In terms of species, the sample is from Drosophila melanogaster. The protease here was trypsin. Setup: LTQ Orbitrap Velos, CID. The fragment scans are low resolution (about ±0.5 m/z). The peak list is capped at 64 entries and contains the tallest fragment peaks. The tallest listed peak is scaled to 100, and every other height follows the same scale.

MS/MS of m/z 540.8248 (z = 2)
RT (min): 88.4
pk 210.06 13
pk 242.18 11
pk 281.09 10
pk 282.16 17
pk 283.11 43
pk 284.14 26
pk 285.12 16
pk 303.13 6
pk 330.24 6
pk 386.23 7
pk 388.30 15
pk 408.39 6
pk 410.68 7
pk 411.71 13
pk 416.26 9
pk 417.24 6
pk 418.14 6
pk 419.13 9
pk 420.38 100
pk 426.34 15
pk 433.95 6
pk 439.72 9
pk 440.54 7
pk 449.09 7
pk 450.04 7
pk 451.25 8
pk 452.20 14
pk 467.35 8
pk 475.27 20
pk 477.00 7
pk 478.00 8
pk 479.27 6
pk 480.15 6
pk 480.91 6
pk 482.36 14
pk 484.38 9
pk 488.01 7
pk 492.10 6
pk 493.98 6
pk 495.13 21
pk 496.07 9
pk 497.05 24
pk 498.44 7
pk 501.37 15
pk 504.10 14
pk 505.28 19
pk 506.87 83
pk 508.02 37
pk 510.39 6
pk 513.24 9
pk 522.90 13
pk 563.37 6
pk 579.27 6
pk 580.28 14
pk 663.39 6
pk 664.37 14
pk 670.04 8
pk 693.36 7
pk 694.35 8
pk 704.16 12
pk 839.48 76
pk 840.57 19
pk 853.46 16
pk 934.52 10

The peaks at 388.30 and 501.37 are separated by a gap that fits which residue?
The two peaks differ by 113.07; this matches leucine or isoleucine (L/I), residue mass 113.08.

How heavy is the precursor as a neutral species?
1079.635 Da, where the mass equals 2 times (m/z − 1.00728).

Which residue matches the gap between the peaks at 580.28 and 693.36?
The gap comes to 113.08. The residue that fits is leucine or isoleucine (L/I), residue mass 113.08.

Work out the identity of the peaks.
* 388.30 = y3 +QIK
* 501.37 = y4 +L
* 839.48 = y7 +PQL
* 420.38 = y7^2
* 467.35 = b4
* 580.28 = b5 +L
* 693.36 = b6 +L
* 934.52 = b8 +QI
* 449.09 = b4-H2O
* 563.37 = b5-NH3
* 242.18 = b2 or y2-H2O
* 484.38 = y8^2 or y4-NH3
* 840.57 = y7 isotope

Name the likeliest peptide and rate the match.
(ac)-AQPQLLQIK
Probability: 0.99